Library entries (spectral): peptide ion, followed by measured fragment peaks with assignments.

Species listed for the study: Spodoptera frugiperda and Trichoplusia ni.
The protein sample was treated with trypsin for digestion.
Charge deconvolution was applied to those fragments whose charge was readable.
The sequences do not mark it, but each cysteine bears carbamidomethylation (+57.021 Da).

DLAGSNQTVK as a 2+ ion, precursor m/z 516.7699
110.072|0.17  115.087|0.01  120.081|0.01  129.066|0.02[internal AG]  129.102|0.13[y1-H2O]  130.086|0.08[y1-NH3]  136.076|0.06  138.091|0.02  141.102|0.05  147.113|0.12[y1]
155.081|0.01  156.102|0.03  157.134|0.02  173.092|0.02  173.129|0.01  175.119|0.05  183.113|0.08  184.097|0.02  187.090|0.02  187.108|0.01
201.123|1.00[a2]  212.104|0.01  223.155|0.01  225.099|0.01  226.119|0.01  229.118|0.25[b2]  243.109|0.02[internal NQ]  244.166|0.05  246.181|0.02[y2]  247.107|0.01
251.150|0.02  300.154|0.02[b3]  310.142|0.01  330.140|0.02[internal SNQ]  338.146|0.02  347.229|0.06[y3]  387.161|0.02[internal GSNQ]  444.284|0.02  458.199|0.01  458.263|0.02[y4-NH3]
470.200|0.01  475.289|0.01[y4]  476.286|0.02  488.210|0.03  488.286|0.04  524.203|0.01  541.233|0.01  542.221|0.01  554.298|0.01  559.279|0.01
569.267|0.02  587.279|0.02  589.332|0.02[y5]  623.276|0.02  676.363|0.04[y6]  715.374|0.01[y7-H2O]  716.366|0.02  733.384|0.15[y7]  754.362|0.02  786.411|0.02[y8-H2O]
787.399|0.02[y8-NH3]  804.421|0.18[y8]  830.510|0.01  913.534|0.01
Confidence: 99%

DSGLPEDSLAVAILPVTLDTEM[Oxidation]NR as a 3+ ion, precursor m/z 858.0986
110.072|0.08  120.081|0.23  129.102|0.08  136.076|0.06  143.118|0.07  147.113|0.08  161.133|0.17  169.134|0.31  171.113|0.05  175.119|0.12[y1]
185.056|0.17[b2-H2O]  187.072|0.05  187.144|0.04  197.128|0.18  203.066|0.07[b2]  227.102|0.06  242.077|0.55[b3-H2O]  260.088|0.47[b3]  280.166|0.07[internal PVT-H2O]  290.113|0.04
298.174|0.13[internal PVT]  300.155|0.06  319.161|0.06  342.130|0.23[internal PED]  345.177|0.20[a4]  373.172|0.15[b4]  376.150|0.06  411.151|0.05  412.209|0.05  429.161|0.07[internal PEDS]
477.243|0.12  524.238|0.07  539.299|0.06  542.243|0.06[internal PEDSL]  595.269|0.05  602.289|0.17[y5-CH4SO]  607.284|0.09  613.283|0.25[internal PEDSLA]  666.287|0.20[y5]  712.355|0.16
717.317|0.13[y6-CH4SO]  765.382|0.08  768.385|0.04  781.313|0.15[y6]  783.383|0.24  830.396|0.07[y7-CH4SO]  840.333|0.15  894.397|0.09[y7]  896.485|0.11  931.440|0.19
985.449|0.08[b10]  986.472|0.15  995.445|0.29[y8]  1084.524|0.07[b11]  1094.509|0.06[y9]  1109.548|0.05  1127.569|1.00[y10-CH4SO]  1137.541|0.05[b12-H2O]  1155.554|0.11[b12]  1173.555|0.08[y10-H2O]
1191.568|0.83[y10]  1240.642|0.07  1304.660|0.09[y11]  1424.770|0.05[y13-CH4SO]
Confidence: 99%

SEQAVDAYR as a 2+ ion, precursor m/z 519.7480
110.072|0.03  116.071|0.01  120.081|0.14  126.055|0.06  129.066|0.01  129.102|0.05  130.087|0.02  136.076|0.04[imm. Y]  144.066|0.01  147.113|0.02
154.050|0.06  154.097|0.02  155.082|0.02  158.092|0.03[y1-NH3]  159.077|0.02  169.061|0.06  171.076|0.06  172.108|0.02  175.119|0.14[y1]  181.097|0.02
182.092|0.02  187.071|0.14  189.087|0.20[a2]  199.071|0.01[b2-H2O]  200.103|0.03  217.082|0.10[b2]  233.165|0.14  234.108|0.01  240.098|0.02  245.096|0.02
254.150|0.04  282.142|0.02  286.141|0.02[internal AVD]  300.149|0.03  310.137|0.03  321.156|0.03[y2-NH3]  327.130|0.01[b3-H2O]  338.182|0.03[y2]  345.140|0.05[b3]  397.169|0.02
405.210|0.02  409.220|0.20[y3]  416.178|0.02[b4]  431.237|0.12  524.247|0.16[y4]  534.252|0.03  546.264|0.07  566.257|0.01  584.268|0.02  617.289|0.03
623.315|0.13[y5]  626.289|0.03  643.316|0.57  681.284|0.03  694.351|0.21[y6]  697.318|0.01  714.342|0.15  722.359|0.01  723.345|0.03  740.369|1.00
778.340|0.19  804.400|0.13[y7-H2O]  805.386|0.08[y7-NH3]  822.410|0.10[y7]
Confidence: 99%

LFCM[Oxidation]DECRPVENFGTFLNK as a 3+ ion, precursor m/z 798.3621
110.072|0.18  120.081|1.00[imm. F]  129.103|0.34[y1-H2O]  130.087|0.11[y1-NH3]  133.043|0.20[imm. C(cam)]  136.076|0.08  141.103|0.09  147.113|0.19[y1]  165.103|0.10  169.097|0.09
175.119|0.13  183.149|0.05  185.165|0.34  187.144|0.05  197.129|0.04[internal PV]  201.124|0.08[internal VE-CO]  209.093|0.04  212.103|0.05  213.160|0.13  216.081|0.05
226.119|0.12  227.049|0.04  228.135|0.04[internal LN]  229.118|0.07[internal VE]  230.078|0.04  233.165|0.56[a2]  244.129|0.11[y2-NH3]  261.158|0.48[b2]  288.136|0.04  308.074|0.04[internal CM[Oxidation]]
308.108|0.05[internal FC]  328.186|0.16  344.147|0.06  374.245|0.10[y3]  410.248|0.04  421.191|0.05[b3]  487.301|0.08  521.313|0.07[y4]  679.384|0.06[y6]  753.452|0.05
791.389|0.06[y13^2+]  826.448|0.04[y7]  971.526|0.04  1046.490|0.08  1088.481|0.04  1099.571|0.09  1170.622|0.09  1174.550|0.11  1273.627|0.05  1307.688|0.05
1307.700|0.08  1378.700|0.06  1710.836|0.08[y14]  1773.942|0.04  1825.860|0.18[y15]  1888.966|0.05  1908.886|0.11[y16-CH4SO]  1952.949|0.04  1972.906|0.08[y16]  2051.925|0.05
2068.931|0.15[y17-CH4SO]  2070.918|0.06  2117.077|0.05  2132.933|0.08[b17]
Confidence: 99%

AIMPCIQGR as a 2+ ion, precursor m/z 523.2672
110.072|0.18  115.087|0.07  120.081|0.12  127.087|0.05  129.066|0.04  129.102|0.15  130.086|0.06  136.076|0.05  143.118|0.27  147.113|0.08
155.081|0.18  157.134|0.46[a2]  158.092|0.05[y1-NH3]  171.113|0.10  175.119|0.21[y1]  181.061|0.06  183.055|0.03  185.128|0.32[b2]  197.128|0.04  198.123|0.03
201.123|0.05  214.154|0.03  215.139|0.04  216.098|0.07  223.083|0.03  226.119|0.22  230.095|0.04  232.140|0.03[y2]  255.145|0.09  258.090|0.12
262.085|0.16  271.148|0.03  272.173|0.08  285.156|0.10  297.156|0.04  345.192|0.05  346.206|0.04  360.198|0.07[y3]  361.155|0.03  371.173|0.04[internal PCI]
373.186|0.04  408.261|0.06  432.191|0.04  461.247|0.04  473.283|0.12[y4]  515.286|0.04  516.293|0.49  560.315|0.10  615.363|0.12  633.313|0.21[y5]
639.309|0.08  673.399|0.10  676.341|0.04  698.398|0.05  713.340|0.05[y6-NH3]  730.366|1.00[y6]  812.441|0.15  820.469|0.08  861.406|0.17[y7]  876.440|0.06
891.502|0.07  931.498|0.04  948.525|0.17  1046.567|0.06
Confidence: 99%

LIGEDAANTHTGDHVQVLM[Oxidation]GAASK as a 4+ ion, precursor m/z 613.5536
110.072|0.22[imm. H]  120.081|0.05  129.102|0.16[y1-H2O]  130.086|0.08[y1-NH3]  136.076|0.06  141.066|0.13  147.113|0.13[y1]  159.077|0.21  166.032|0.12  175.119|0.29
187.071|0.26  192.048|0.06  199.181|1.00[a2]  209.074|0.04  216.134|0.05[y2-H2O]  227.175|0.16[b2]  228.134|0.04  234.145|0.16[y2]  239.114|0.04  263.085|0.09
288.203|0.04  302.098|0.27[internal GED]  305.182|0.10[y3]  338.182|0.24[y7-H2O^2+]  345.141|0.04  373.135|0.06[internal GEDA]  422.119|0.15  433.240|0.10[y5]  439.146|0.25  451.268|0.11
467.140|0.04  516.279|0.08[y6-CH4SO]  534.304|0.09  580.277|0.05[y6]  581.250|0.07  598.301|0.15  603.738|0.06  629.365|0.10[y7-CH4SO]  693.361|0.06[y7]  694.334|0.36
715.355|0.04[y14^2+]  728.431|0.07[y8-CH4SO]  758.330|0.36  792.427|0.08[y8]  812.342|0.08  839.470|0.05  856.491|0.08[y9-CH4SO]  920.487|0.08[y9]  978.370|0.07  995.397|0.08
1049.403|0.09  1077.429|0.08  1085.470|0.09  1103.447|0.04  1149.467|0.15  1178.480|0.09  1188.480|0.05  1433.600|0.08  1484.759|0.04  1532.676|0.04
1566.764|0.08[y15]  1667.812|0.05[y16]  1717.863|0.05[y17-CH4SO]  1781.856|0.05[y17]
Confidence: 99%